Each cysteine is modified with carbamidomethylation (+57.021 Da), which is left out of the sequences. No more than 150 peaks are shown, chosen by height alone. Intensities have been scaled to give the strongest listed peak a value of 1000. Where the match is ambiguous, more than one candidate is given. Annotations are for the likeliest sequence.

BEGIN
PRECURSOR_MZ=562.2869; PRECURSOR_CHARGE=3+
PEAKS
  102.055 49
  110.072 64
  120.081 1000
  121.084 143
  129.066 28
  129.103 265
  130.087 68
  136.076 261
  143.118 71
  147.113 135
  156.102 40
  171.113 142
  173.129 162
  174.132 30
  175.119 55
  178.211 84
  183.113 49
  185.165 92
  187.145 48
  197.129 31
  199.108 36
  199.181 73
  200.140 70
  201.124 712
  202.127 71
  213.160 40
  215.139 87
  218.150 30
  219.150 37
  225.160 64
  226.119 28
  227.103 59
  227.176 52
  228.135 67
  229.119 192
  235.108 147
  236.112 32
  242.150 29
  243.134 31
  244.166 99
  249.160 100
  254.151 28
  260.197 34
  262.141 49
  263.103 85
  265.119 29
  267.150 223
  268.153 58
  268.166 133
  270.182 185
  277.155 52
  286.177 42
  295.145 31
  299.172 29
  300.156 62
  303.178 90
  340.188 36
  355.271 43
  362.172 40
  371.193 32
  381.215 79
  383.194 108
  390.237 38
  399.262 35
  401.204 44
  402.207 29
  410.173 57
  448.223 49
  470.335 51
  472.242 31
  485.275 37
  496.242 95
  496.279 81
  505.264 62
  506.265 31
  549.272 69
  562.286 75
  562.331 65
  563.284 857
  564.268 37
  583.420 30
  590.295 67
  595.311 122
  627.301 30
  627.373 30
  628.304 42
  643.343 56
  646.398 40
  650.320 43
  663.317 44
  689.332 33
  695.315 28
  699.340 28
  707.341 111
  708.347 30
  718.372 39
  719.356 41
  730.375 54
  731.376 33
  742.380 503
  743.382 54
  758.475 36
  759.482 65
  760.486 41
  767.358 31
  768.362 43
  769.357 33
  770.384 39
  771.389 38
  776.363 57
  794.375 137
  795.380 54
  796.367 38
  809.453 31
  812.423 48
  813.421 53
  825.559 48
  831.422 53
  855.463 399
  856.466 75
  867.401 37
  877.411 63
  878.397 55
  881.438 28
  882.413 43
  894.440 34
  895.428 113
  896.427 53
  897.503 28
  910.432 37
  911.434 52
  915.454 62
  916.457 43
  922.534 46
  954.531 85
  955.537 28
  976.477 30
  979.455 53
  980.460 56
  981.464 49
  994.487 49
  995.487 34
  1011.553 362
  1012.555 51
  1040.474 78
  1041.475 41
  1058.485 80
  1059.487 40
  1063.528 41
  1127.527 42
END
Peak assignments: 129.103 y1-18; 130.087 y1-17; 136.076 Y immonium; 147.113 y1; 201.124 a2; 202.127 a2+i; 229.119 b2; 244.166 y2; 268.166 int. IAT-18; 286.177 int. IAT; 300.156 b3; 383.194 b4-18; 390.237 int. IIY; 399.262 int. IATI; 401.204 b4; 448.223 y4; 485.275 y5-64; 496.279 b5-18; 549.272 y5; 562.286 prec^3; 627.373 b6; 643.343 y7-64; 650.320 y6; 689.332 y7-18; 707.341 y7; 708.347 y7+i; 730.375 y8-64; 731.376 y8-64+i; 776.363 y8-18; 794.375 y8; 795.380 y8+i; 831.422 y9-64; 877.411 y9-18; 878.397 y9-17; 895.428 y9; 896.427 y9+i; 994.487 y10-64; 995.487 y10-64+i; 1040.474 y10-18; 1041.475 y10-18+i; 1058.485 y10; 1059.487 y10+i
Possible sequences:
* DIATIIYTSGTTGM[+15.9949]PK (0.99)
Mods: oxidation on M14 | Elemental formula: C73H121N17O26S | Monoisotopic mass: 1683.8389 Da | Observed mass: 1683.839 Da

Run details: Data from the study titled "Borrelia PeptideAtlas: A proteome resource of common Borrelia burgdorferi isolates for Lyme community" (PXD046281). Source organism: Borreliella burgdorferi. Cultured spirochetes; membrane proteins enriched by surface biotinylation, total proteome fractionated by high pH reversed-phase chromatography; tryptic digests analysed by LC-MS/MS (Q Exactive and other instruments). Conditions of this sample: run type: fraction series; strain: B31-5A4; extract: total proteome, high pH reversed-phase fractionation; fraction: fraction 8.